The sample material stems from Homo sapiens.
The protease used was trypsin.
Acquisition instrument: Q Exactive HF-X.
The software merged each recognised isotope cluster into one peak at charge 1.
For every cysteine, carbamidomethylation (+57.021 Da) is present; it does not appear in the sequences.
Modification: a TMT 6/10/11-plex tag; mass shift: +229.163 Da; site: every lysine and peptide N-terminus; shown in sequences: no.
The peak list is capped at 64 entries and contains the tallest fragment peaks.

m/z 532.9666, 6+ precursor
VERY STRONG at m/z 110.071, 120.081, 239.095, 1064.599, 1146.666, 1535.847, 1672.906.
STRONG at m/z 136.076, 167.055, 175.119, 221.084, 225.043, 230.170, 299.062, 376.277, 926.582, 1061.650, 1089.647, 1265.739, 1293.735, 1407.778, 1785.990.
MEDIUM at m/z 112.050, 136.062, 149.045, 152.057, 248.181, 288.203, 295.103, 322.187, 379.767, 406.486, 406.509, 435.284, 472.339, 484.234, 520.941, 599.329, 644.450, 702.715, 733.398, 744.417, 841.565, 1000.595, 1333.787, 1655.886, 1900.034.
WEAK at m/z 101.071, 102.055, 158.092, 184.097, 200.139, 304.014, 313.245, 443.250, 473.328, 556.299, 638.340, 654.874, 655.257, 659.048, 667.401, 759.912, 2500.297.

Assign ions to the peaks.
175.12 is y1, 288.20 is y2, 733.40 is y6, 1333.79 is y9, 667.40 is y9^2, 1535.85 is y11, 1672.91 is y12, 1785.99 is y13, 1900.03 is y14, 644.45 is b2, 435.28 is b4^2, 926.58 is b5, 1089.65 is b6, 1146.67 is b7, 1293.74 is b8, 1407.78 is b9, 158.09 is y1-17, 759.91 is y11-17^2, 1655.89 is y12-17, 1061.65 is a6, 1265.74 is a8, 101.07 is immonium Q, 110.07 is immonium H, 120.08 is immonium F, 136.08 is immonium Y, 230.17 is intact tag

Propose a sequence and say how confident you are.
KGPQGYGFNLHSDKSRPGQYIR
Posterior probability: 99%
Not ruled out: none close

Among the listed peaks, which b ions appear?
b2, b4, b5, b6, b7, b8 and b9.

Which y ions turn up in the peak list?
y1, y2, y6, y9, y11, y12, y13 and y14.

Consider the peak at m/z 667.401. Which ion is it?
The peak at m/z 667.401 is assigned to y9^2, which represents the last 9 residues (KSRPGQYIR), charge 2+.